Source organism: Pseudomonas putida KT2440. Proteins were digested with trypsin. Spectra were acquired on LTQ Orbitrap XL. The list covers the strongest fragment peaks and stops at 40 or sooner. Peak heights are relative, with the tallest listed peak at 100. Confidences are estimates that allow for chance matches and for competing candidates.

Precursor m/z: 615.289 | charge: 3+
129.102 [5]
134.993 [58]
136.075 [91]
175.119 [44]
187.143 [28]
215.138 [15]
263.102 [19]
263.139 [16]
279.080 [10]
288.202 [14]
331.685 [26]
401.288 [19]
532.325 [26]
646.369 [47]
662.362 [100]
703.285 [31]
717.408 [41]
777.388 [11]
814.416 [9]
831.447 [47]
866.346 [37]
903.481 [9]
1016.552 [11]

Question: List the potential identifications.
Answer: AMHDTFYFNANMLLR
Assignment confidence: 99%
Other candidates: none close

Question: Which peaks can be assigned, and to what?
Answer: immonium Y (136.075) | y1 (175.119) | y2 (288.202) | y3 (401.288) | y4 (532.325) | y5 (646.369) | b6 (703.285) | y6 (717.408) | y7-NH3 (814.416) | y7 (831.447) | b7 (866.346)

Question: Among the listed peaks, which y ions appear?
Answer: y1, y2, y3, y4, y5, y6 and y7.

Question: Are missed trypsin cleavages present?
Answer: Count: 0.

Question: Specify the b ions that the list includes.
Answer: b6 and b7.